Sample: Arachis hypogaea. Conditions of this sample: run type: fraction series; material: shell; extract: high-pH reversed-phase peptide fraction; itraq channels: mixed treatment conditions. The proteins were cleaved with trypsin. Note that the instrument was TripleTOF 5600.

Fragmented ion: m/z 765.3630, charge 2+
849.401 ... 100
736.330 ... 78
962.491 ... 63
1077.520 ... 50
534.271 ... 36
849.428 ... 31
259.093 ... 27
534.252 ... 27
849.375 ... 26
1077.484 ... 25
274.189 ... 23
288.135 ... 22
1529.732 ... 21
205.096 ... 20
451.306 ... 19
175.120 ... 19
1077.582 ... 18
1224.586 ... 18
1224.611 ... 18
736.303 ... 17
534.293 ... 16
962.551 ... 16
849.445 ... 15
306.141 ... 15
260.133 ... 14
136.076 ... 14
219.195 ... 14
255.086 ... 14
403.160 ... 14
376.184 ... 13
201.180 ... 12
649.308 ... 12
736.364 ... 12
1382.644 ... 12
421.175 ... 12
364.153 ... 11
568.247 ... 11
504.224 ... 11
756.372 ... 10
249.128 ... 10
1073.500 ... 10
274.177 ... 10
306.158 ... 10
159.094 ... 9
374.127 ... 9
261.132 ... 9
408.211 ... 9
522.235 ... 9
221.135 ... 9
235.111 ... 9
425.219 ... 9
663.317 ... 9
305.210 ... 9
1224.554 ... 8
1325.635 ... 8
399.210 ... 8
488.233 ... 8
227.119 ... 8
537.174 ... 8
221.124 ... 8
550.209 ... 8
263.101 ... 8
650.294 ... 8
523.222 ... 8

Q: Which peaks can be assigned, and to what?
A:
175.120	y1 +R
274.189	y2 +V
534.271	y4 +ME
649.308	y5 +D
736.330	y6 +S
849.401	y7 +L
425.219	y7²⁺
962.491	y8 +I
1077.520	y9 +D
1224.586	y10 +F
1325.635	y11 +T
663.317	y11²⁺
1382.644	y12 +G
205.096	b2 +FG
306.141	b3 +T
568.247	b5 +FD
288.135	b3-H2O
756.372	precursor-H2O²⁺
1529.732	precursor
263.101	int FD
376.184	int FDI

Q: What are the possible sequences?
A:
#1 FGTFDILSDMEVR (confident)

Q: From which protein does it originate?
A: Thioredoxin domain-containing protein (Ahy_B03g063225, A0A444ZWJ4), residues 200 to 212; the same sequence is also encoded elsewhere (other genes: 1).